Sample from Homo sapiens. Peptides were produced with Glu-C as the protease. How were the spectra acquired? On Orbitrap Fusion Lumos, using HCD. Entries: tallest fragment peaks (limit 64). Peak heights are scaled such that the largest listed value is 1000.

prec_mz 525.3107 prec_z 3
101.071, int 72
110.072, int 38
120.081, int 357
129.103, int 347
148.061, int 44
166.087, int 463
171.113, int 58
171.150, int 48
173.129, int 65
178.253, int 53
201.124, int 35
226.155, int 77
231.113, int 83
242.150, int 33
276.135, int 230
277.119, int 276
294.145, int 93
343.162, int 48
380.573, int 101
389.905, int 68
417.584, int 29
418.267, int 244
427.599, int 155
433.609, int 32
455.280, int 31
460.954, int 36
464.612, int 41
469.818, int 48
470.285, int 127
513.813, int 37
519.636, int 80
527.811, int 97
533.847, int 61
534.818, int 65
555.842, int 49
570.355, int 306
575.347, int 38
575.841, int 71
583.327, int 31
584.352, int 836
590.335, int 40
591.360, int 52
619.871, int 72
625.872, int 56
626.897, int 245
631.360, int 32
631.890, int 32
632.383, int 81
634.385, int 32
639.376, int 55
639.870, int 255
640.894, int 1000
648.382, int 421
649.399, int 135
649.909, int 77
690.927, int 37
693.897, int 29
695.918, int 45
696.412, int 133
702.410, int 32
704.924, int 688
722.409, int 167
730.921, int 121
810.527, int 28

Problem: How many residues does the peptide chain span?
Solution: A total of 14 residues.

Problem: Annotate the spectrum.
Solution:
Imm-Q: 101.071
Imm-F: 120.081
y1: 166.087
b2: 171.113
internal IQ: 242.150
y2-H2O: 276.135
y2-NH3: 277.119
y2: 294.145
b4: 343.162
internal RKGQ: 470.285
precursor-NH3+++: 519.636
b10++: 534.818
b11-H2O++: 575.347
b11-NH3++: 575.841
b11++: 584.352
b12-H2O++: 631.890
b12-NH3++: 632.383
b12++: 640.894
y12-NH3++: 693.897
b13-H2O++: 695.918
b13-NH3++: 696.412
y12++: 702.410
b13++: 704.924
y13-NH3++: 722.409
y13++: 730.921

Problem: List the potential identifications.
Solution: LGGDKKRKGQVIQF
Reliability: almost certain